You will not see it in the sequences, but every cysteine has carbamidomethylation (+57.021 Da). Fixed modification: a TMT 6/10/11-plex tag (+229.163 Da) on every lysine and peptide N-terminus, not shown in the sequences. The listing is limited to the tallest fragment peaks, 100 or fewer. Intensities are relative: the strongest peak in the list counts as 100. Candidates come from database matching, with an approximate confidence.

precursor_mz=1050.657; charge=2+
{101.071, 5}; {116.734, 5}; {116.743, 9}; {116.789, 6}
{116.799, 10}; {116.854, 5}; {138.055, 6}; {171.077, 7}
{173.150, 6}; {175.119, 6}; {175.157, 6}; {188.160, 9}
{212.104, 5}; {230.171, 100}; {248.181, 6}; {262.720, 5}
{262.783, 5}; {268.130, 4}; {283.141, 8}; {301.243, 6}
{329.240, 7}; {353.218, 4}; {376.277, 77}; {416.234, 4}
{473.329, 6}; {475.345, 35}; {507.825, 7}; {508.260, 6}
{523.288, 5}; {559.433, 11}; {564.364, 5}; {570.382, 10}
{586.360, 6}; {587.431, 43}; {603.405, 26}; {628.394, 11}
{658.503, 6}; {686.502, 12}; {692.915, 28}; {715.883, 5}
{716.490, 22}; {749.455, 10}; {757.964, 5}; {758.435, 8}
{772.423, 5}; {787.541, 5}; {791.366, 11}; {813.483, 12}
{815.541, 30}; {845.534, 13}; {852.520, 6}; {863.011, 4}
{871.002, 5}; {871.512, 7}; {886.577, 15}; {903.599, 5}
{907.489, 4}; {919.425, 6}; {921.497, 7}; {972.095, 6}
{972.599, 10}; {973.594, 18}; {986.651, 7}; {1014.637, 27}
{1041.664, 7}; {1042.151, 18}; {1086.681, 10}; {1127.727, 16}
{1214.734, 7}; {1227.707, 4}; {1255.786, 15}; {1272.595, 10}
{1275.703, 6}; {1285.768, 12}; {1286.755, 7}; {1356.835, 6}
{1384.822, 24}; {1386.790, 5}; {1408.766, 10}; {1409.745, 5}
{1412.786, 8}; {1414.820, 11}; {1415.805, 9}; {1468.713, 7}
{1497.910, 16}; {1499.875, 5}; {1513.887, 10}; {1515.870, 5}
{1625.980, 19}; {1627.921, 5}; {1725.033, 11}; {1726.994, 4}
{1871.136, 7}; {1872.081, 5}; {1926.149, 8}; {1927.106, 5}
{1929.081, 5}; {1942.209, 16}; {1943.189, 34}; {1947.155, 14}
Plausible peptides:
1. KVEAQLQELQVK 99%
Elemental formula: C86[13C]12H169N20[15N]3O26
Monoisotopic mass: 2099.2923 Da
Bond coverage: 11 of 11
Taxon: Homo sapiens
Precursor neutral mass: 2099.299 Da
Residues the ladder does not order: none
Fragment matches: 101.071 imm. Q; 230.171 whole tag; 376.277 y(1); 475.345 y(2); 559.433 a(1); 564.364 b(6)++; 587.431 b(1); 603.405 y(3); 628.394 b(7)++; 658.503 a(2); 686.502 b(2); 692.915 b(8)++; 716.490 y(4); 749.455 b(9)++; 787.541 a(3); 813.483 b(10)++; 815.541 b(3); 845.534 y(5); 863.011 b(11)++; 886.577 b(4); 973.594 y(6); 1014.637 b(5); 1041.664 precursor-H2O++; 1042.151 precursor-NH3++; 1086.681 y(7); 1127.727 b(6); 1214.734 y(8); 1255.786 b(7); 1285.768 y(9); 1356.835 a(8); 1384.822 b(8); 1414.820 y(10); 1497.910 b(9); 1513.887 y(11); 1625.980 b(10); 1725.033 b(11)

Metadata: The sample analysed here came from Homo sapiens. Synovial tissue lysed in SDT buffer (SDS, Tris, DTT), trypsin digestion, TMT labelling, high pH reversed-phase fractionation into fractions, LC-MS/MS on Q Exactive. Sample details: run type: fraction series; material: synovial tissue; mixed groups: rheumatoid arthritis pools and osteoarthritis pools; extract: high pH reversed-phase peptide fraction. Digestion: trypsin. Spectra were acquired by HCD fragmentation; the instrument was Q Exactive.